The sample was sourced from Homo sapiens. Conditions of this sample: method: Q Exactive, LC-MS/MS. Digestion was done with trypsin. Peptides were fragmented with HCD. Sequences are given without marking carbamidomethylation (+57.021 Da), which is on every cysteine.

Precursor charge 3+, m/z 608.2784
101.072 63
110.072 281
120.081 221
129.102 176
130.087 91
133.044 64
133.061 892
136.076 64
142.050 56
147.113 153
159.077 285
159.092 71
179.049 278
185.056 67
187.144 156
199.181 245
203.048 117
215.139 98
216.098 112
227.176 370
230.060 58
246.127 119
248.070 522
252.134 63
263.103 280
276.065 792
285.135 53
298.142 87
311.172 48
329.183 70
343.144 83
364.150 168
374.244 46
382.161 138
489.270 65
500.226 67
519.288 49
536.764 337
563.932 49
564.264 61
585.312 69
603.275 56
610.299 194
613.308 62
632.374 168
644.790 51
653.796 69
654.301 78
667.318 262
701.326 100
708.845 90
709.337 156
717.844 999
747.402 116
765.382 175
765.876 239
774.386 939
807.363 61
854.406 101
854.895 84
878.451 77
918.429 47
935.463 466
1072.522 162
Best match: N[+0.9840]CLTNFHGMDLTRDK
Certainty: very high, 99%
Formula: C75H119N23O26S2
Monoisotopic mass: 1821.8138 Da
Precursor error: -0.2 ppm
Share of listed intensity explained: 63%
Cleavages seen: 11 of 14
Species: Homo sapiens
Order not shown by the fragments: G8-M9, T12-D14
Annotated peaks:
101.072 63 ?
110.072 281 Imm-H
120.081 221 Imm-F
129.102 176 y1-H2O
130.087 91 y1-NH3
133.044 64 Imm-C(cam)
133.061 892 ?
136.076 64 ?
142.050 56 ?
147.113 153 y1
159.077 285 ?
159.092 71 ?
179.049 278 ?
185.056 67 ?
187.144 156 int. LT-CO
199.181 245 ?
203.048 117 ?
215.139 98 int. LT
216.098 112 int. TN
227.176 370 ?
230.060 58 ?
246.127 119 ?
248.070 522 a2
252.134 63 ?
263.103 280 ?
276.065 792 b2
285.135 53 int. FH
298.142 87 ?
311.172 48 int. LTN-H2O
329.183 70 int. LTN
343.144 83 ?
364.150 168 ?
374.244 46 ?
382.161 138 ?
489.270 65 ?
500.226 67 int. TNFH
519.288 49 y4
536.764 337 y9++
563.932 49 ?
564.264 61 ?
585.312 69 ?
603.275 56 ?
610.299 194 y10++
613.308 62 ?
632.374 168 y5
644.790 51 ?
653.796 69 ?
654.301 78 ?
667.318 262 y11++
701.326 100 ?
708.845 90 y12-H2O++
709.337 156 y12-NH3++
717.844 999 y12++
747.402 116 y6
765.382 175 y13-H2O++
765.876 239 y13-NH3++
774.386 939 y13++
807.363 61 ?
854.406 101 y14++
854.895 84 ?
878.451 77 ?
918.429 47 y8-NH3
935.463 466 y8
1072.522 162 y9